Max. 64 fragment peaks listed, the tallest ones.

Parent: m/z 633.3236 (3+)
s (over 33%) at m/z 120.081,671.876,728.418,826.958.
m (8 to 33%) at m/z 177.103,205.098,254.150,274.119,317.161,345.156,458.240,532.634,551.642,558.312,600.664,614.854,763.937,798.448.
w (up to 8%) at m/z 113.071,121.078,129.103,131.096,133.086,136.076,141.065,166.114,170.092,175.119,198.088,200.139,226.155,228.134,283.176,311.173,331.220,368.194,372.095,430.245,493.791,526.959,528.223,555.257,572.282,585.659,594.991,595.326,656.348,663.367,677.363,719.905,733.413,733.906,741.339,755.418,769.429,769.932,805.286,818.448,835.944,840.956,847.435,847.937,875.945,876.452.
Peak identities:
  671.876 y(12)++
  120.081 imm. F
  826.958 y(16)-H3PO4++
  728.418 y(13)++
  798.448 y(15)-H3PO4++
  614.854 y(11)++
  558.312 y(10)++
  763.937 y(14)++
  274.119 b(3)-H3PO4
  600.664 precursor-H3PO4+++
  345.156 b(4)-H3PO4
  458.240 b(5)-H3PO4
  205.098 b(2)
  177.103 a(2)
  663.367 y(12)-NH3++
  493.791 y(9)++
  175.119 y(1)
  166.114 y(2)++
  331.220 y(2)
  372.095 b(3)
  847.937 y(15)++ 13C
  847.435 y(15)++
  876.452 y(16)++ 13C
  228.134 internal-LN
  656.348 y(6)-NH3
  755.418 y(7)-NH3
  572.282 b(6)-H3PO4
  200.139 internal-LN-CO
  875.945 y(16)++
  719.905 y(13)-NH3++
Rank 1: FGS(ph)ALNIETLVAAAERR [0.99]
Mods: phosphorylation on S3 | Calculated monoisotopic mass: 1896.9459 Da | Precursor error: +1.6 ppm | Bonds covered: 10 of 16 | Residues the ladder does not order: T9-E15

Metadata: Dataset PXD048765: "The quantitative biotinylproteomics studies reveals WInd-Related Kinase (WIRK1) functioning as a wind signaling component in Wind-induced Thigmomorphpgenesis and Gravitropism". Derived from Arabidopsis thaliana. Conditions of this sample: material: aerial parts; treatment: wind 4 m/s for 5 min; genotype: MKK2-TurboID transgenic. Instrument used: Orbitrap Fusion Lumos.